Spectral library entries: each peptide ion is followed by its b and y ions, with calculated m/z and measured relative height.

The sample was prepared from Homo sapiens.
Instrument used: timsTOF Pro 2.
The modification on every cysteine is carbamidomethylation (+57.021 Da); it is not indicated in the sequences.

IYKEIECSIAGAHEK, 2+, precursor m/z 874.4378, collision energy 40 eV
276.155 [80] "y2"
413.214 [65] "y3"
534.292 [92] "b4"
541.273 [68] "y5"
612.310 [63] "y6"
647.376 [100] "b5"
725.394 [62] "y7"
776.419 [47] "b6"
812.426 [52] "y8"
936.450 [95] "b7"
972.457 [91] "y9"
1023.482 [70] "b8"
1101.499 [67] "y10"
1207.603 [46] "b10"
1214.583 [62] "y11"
1343.626 [52] "y12"
1472.720 [71] "b13"

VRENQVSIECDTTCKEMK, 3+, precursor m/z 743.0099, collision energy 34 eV
407.196 [57] "y3"
499.262 [70] "b4"
506.726 [85] "y8++"
586.741 [99] "y9++"
627.321 [57] "b5"
651.262 [97] "y10++"
726.389 [53] "b6"
796.369 [100] "y6"
813.421 [55] "b7"
926.505 [73] "b8"
1012.444 [32] "y8"
1172.474 [38] "y9"
1414.601 [22] "y11"

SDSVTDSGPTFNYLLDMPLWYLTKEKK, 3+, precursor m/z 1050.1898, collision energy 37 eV
389.167 [65] "b4"
490.214 [40] "b5"
605.241 [47] "b6"
633.393 [40] "y5"
653.382 [40] "y10++"
692.273 [88] "b7"
749.295 [35] "b8"
1152.111 [22] "y18++"
1200.637 [43] "y19++"
1229.148 [36] "y20++"
1272.664 [14] "y21++"
1305.757 [25] "y10"
1330.177 [100] "y22++"
1380.701 [58] "y23++"
1597.738 [62] "b15"

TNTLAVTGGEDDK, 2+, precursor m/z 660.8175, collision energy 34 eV
262.140 [35] "y2"
317.146 [52] "b3"
377.167 [83] "y3"
430.230 [62] "b4"
501.267 [45] "b5"
563.231 [6] "y5"
600.335 [31] "b6"
620.252 [36] "y6"
721.300 [100] "y7"
820.368 [42] "y8"
891.405 [83] "y9"
1004.490 [29] "y10"
1059.495 [22] "b11"
1105.537 [58] "y11"

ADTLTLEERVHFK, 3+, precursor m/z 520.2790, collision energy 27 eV
288.119 [20] "b3"
294.181 [18] "y2"
408.230 [16] "y6++"
472.751 [20] "y7++"
529.293 [20] "y8++"
530.309 [16] "y4"
579.817 [100] "y9++"
615.335 [13] "b6"
636.359 [64] "y10++"
686.410 [15] "y5"
686.883 [60] "y11++"
706.862 [13] "b12++"
744.377 [7] "b7"
744.396 [36] "y12++"
815.452 [27] "y6"
944.495 [9] "y7"
1057.579 [13] "y8"
1158.627 [8] "y9"
1271.711 [9] "y10"

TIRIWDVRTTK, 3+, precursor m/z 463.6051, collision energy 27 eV
248.160 [6] "y2"
253.158 [6] "y4++"
302.692 [32] "y5++"
335.705 [7] "b5++"
349.208 [7] "y3"
360.206 [5] "y6++"
371.240 [14] "b3"
393.219 [7] "b6++"
453.246 [6] "y7++"
484.324 [8] "b4"
505.309 [8] "y4"
509.788 [5] "y8++"
520.804 [12] "b8++"
571.327 [9] "b9++"
587.838 [20] "y9++"
604.378 [13] "y5"
621.851 [28] "b10++"
644.380 [5] "y10++"
670.404 [3] "b5"
719.405 [26] "y6"
785.430 [100] "b6"
884.499 [4] "b7"
905.484 [8] "y7"
1018.568 [3] "y8"